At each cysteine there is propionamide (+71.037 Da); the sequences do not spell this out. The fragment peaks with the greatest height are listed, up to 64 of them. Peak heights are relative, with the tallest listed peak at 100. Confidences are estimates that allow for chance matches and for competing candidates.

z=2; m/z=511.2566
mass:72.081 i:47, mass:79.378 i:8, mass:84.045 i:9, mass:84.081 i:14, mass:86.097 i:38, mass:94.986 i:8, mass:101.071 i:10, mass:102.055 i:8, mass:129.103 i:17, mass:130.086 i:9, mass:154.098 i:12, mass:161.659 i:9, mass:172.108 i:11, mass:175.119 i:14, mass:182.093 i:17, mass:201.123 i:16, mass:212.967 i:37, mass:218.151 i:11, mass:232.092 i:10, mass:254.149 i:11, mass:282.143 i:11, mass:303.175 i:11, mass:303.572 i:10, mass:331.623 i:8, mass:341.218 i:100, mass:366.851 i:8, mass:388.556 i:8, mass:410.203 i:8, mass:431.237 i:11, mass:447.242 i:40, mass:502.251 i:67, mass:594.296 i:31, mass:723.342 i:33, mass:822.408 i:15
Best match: QAVEYQQR
ID confidence: 99%
Modifications: none
Precursor error: -0.2 ppm
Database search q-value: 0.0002
Protein: Vacuolar protein sorting-associated protein 8 homolog (VPS8, A0A3Q1MA47)
Species: Bos taurus
Precursor neutral mass: 1020.499 Da
Ions assigned: {"72.081": "immonium V", "84.045": "immonium E-H2O", "101.071": "a1", "102.055": "immonium E", "172.108": "a2", "175.119": "y1", "182.093": "b2-H2O", "282.143": "b3-NH3", "303.175": "y2", "410.203": "b4-H2O", "431.237": "y3", "502.251": "prec-H2O 2+", "594.296": "y4", "723.342": "y5", "822.408": "y6"}

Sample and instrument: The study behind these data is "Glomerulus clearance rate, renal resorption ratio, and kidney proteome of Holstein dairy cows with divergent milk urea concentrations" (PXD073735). The sample under study is from Bos taurus. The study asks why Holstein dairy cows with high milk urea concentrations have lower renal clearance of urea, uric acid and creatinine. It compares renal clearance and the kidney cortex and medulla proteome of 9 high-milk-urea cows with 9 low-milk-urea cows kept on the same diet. The sample: strain: German Holstein; material: kidney cortex and medulla; medium: total mixed ration, 15% crude protein. The enzyme used for digestion was trypsin. Instrument = Q Exactive HF.